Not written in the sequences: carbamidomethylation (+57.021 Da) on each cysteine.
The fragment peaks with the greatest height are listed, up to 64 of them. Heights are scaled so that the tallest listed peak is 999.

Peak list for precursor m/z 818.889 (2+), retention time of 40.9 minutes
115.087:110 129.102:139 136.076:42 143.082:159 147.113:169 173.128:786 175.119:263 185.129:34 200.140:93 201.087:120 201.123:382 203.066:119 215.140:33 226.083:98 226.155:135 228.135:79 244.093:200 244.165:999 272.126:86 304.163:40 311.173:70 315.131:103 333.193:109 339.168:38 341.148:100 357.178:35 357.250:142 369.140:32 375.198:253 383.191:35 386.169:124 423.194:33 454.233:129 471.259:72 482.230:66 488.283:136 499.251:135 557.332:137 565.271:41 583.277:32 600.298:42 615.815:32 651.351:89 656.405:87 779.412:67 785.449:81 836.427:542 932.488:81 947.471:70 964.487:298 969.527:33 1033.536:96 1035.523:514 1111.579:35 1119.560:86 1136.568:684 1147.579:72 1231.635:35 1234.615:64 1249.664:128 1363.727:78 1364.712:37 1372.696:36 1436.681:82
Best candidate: SLSDSNTM(+15.99)EVAEIPK, probability 99%
PTMs: oxidation on M8; Elemental formula: C67H113N17O28S; Theoretical neutral mass: 1635.7662 Da; Share of listed intensity explained: 36%; Protein match: Uncharacterized protein (PANT1444_LOCUS5372, A0A7S0HBY1); Residues: 104-118; Precursor neutral mass: 1635.763 Da
Annotation:
115.087 110 n/a
129.102 139 y1-H2O
136.076 42 n/a
143.082 159 n/a
147.113 169 y1
173.128 786 a2
175.119 263 n/a
185.129 34 n/a
200.140 93 n/a
201.087 120 n/a
201.123 382 b2
203.066 119 n/a
215.140 33 n/a
226.083 98 n/a
226.155 135 n/a
228.135 79 n/a
244.093 200 n/a
244.165 999 y2
272.126 86 n/a
304.163 40 n/a
311.173 70 n/a
315.131 103 n/a
333.193 109 n/a
339.168 38 n/a
341.148 100 n/a
357.178 35 n/a
357.250 142 y3
369.140 32 n/a
375.198 253 n/a
383.191 35 n/a
386.169 124 n/a
423.194 33 n/a
454.233 129 n/a
471.259 72 n/a
482.230 66 n/a
488.283 136 n/a
499.251 135 n/a
557.332 137 y5
565.271 41 n/a
583.277 32 n/a
600.298 42 n/a
615.815 32 n/a
651.351 89 n/a
656.405 87 y6
779.412 67 n/a
785.449 81 y7
836.427 542 n/a
932.488 81 y8
947.471 70 n/a
964.487 298 n/a
969.527 33 n/a
1033.536 96 y9
1035.523 514 n/a
1111.579 35 n/a
1119.560 86 n/a
1136.568 684 n/a
1147.579 72 y10
1231.635 35 n/a
1234.615 64 y11
1249.664 128 n/a
1363.727 78 n/a
1364.712 37 n/a
1372.696 36 n/a
1436.681 82 y13

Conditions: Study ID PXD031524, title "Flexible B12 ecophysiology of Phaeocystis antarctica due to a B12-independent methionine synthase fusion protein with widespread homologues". Organism(s): Phaeocystis antarctica. The digesting enzyme was trypsin. Acquired on Q Exactive.